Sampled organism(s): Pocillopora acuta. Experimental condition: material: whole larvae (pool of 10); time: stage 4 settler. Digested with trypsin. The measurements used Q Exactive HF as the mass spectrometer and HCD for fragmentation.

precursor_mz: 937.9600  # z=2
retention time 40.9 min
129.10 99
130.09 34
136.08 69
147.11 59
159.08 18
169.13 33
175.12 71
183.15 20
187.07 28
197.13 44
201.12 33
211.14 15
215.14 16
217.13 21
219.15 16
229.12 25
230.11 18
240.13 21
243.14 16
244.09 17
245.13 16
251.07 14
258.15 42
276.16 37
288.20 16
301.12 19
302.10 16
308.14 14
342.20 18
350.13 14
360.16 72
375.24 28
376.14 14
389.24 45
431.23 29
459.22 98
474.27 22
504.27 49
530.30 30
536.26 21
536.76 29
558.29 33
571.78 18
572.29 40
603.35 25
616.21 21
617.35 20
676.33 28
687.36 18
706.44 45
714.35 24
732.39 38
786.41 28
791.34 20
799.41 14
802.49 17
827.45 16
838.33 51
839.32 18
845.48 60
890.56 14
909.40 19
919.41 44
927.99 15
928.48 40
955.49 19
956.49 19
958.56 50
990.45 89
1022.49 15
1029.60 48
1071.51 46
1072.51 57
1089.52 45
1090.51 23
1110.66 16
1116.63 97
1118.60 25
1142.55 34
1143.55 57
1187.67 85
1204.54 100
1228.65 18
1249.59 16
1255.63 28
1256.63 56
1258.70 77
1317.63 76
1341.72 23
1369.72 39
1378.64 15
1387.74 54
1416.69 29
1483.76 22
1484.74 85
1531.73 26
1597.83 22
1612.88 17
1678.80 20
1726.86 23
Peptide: VPFDVIDVAQDSDALDR, probability 0.99
Molecular formula: C81H127N21O30
Intensity explained: 31%
Backbone bonds with an ion: 12 of 16
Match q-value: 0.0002
Measured neutral mass: 1873.905 Da
Stretches of unproven order: V1-P2, S12-D13, A14-D16
Labelled peaks: 169.13 a2, 175.12 y1, 197.13 b2, 360.16 int. PFD, 431.23 a4, 459.22 b4, 474.27 y4, 530.30 a5, 536.26 y10-H2O 2+, 558.29 b5, 676.33 y6, 786.41 b7, 791.34 y7, 919.41 y8, 990.45 y9, 1071.51 y10-H2O, 1072.51 y10-H2O isotope, 1089.52 y10, 1204.54 y11, 1317.63 y12, 1416.69 y13, 1531.73 y14, 1678.80 y15
Probable co-eluting peptide: NRLNSELEDALIDLEK, charge 2, m/z 936.49; its peaks: 147.11 y1, 276.16 y2, 389.24 y3, 504.27 y4, 617.35 y5, 714.35 b6, 956.49 b8, 1142.55 b10, 1255.63 b11